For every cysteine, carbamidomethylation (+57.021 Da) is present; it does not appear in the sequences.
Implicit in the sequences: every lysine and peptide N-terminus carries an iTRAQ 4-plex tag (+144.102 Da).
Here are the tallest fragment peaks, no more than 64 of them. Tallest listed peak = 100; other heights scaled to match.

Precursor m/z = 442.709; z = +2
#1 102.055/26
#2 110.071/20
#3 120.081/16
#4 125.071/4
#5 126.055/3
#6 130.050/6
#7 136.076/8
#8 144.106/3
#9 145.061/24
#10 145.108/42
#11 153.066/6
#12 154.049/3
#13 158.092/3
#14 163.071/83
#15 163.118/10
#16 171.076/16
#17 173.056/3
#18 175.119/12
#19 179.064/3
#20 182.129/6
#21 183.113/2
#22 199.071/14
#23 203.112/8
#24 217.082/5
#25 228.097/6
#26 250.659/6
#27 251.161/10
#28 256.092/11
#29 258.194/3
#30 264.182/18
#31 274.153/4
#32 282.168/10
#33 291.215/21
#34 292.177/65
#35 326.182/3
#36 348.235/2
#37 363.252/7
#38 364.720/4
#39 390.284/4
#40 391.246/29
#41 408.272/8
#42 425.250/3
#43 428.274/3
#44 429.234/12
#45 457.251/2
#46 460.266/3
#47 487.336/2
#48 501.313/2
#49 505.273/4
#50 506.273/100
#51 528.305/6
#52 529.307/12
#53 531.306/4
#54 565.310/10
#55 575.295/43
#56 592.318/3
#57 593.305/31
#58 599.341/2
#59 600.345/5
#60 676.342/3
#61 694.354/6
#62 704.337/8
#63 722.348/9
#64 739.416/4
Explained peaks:
506.273 b3
163.071 y2
292.177 b1
575.295 b4-18
145.108 intact tag
593.305 b4
391.246 b2
102.055 imm(E)
145.061 y2-18
264.182 a1
120.081 imm(F)
199.071 SE-18 internal
565.310 a4
722.348 b5
704.337 b5-18
363.252 a2
694.354 a5
217.082 SE internal
ID: FVN(deam)SESG
Probability: 0.95
PTMs: deamidation on N3 | Chemical formula: C35[13C]3H57N8[15N]O15 | Theoretical neutral mass: 883.4045 Da | Explained intensity: 66% | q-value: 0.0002 | Protein: Citrate synthase (Csl, Q80X68) | Species: Mus musculus | Measured neutral mass: 883.403 Da | Order not fixed by the main ion series: S6-G7

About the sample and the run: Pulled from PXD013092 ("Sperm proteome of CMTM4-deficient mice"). organism=Mus musculus. Recorded for this sample: material: sperm; itraq mix: Cmtm4 knockout and wild type. Protein digestion was performed with trypsin. The data come from Q Exactive.